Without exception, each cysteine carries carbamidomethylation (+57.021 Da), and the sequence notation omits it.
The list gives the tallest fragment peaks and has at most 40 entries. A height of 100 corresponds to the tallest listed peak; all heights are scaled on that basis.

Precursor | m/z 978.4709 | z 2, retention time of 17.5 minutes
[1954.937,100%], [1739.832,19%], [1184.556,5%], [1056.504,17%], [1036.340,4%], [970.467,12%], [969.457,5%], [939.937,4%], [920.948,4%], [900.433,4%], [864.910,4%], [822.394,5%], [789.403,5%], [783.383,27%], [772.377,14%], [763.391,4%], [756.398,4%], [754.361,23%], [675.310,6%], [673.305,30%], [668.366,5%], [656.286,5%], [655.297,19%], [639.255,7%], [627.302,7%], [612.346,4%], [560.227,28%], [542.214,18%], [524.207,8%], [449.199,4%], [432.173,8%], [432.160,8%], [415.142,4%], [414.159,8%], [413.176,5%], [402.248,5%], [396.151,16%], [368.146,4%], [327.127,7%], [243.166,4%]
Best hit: ESNTQIVQWSDGTYSLK
How sure: near certain
Mods: none | Elemental formula: C85H130N22O31 | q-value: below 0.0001 | Organism: Saccharomyces cerevisiae | Neutral mass: 1954.927 Da | Order taken from the database: E1-S2, N3-T4, W9-S10, G12-K17
Labelled peaks: 243.17 is y2-NH3; 414.16 is b4-H2O; 415.14 is b4-NH3; 432.17 is b4; 542.21 is b5-H2O; 560.23 is b5; 655.30 is b6-H2O; 656.29 is b6-NH3; 668.37 is y6; 673.31 is b6; 754.36 is b7-H2O; 772.38 is b7; 783.38 is y7; 900.43 is b8; 969.46 is prec-H2O++; 1056.50 is y9; 1184.56 is y10; 1739.83 is y15

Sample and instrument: Taxonomy: Saccharomyces cerevisiae. Sample details: strain: BY4741; material: isolated vacuoles; genotype: vps35 deletion; time: stationary phase. Proteins were subjected to digestion with trypsin. The data come from timsTOF Pro.